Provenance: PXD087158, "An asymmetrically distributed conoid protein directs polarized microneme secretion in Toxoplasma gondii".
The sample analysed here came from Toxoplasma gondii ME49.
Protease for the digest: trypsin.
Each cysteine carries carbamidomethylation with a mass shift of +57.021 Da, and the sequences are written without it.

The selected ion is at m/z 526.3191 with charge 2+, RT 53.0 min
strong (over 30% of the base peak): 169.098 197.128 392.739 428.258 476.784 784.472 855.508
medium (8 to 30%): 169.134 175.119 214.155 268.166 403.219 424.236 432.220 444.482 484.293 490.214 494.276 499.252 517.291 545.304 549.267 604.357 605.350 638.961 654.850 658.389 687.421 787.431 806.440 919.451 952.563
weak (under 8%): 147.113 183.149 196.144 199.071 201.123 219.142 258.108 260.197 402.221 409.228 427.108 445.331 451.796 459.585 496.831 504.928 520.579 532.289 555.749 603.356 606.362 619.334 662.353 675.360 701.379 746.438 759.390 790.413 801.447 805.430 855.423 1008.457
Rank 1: VPAPWIQIK
Certainty: high
Mods: none
Elemental formula: C52H82N12O11
Calculated monoisotopic mass: 1050.6226 Da
Intensity explained: 52%
Backbone bonds with an ion: 6 of 8
Source protein: Adapter-related protein (TGME49_244290, S8F423)
Location: 277-285
Species: Toxoplasma gondii
Measured neutral mass: 1050.624 Da
Order not fixed by the main ion series: W5-Q7
Fragment assignments: y6 (784.47), y6^2 (392.74), y8^2 (476.78), y7 (855.51), b2 (197.13), internal-PA (169.10), y7^2 (428.26), b3 (268.17), y8 (952.56), y5 (687.42), a2 (169.13), y1 (147.11), y2 (260.20)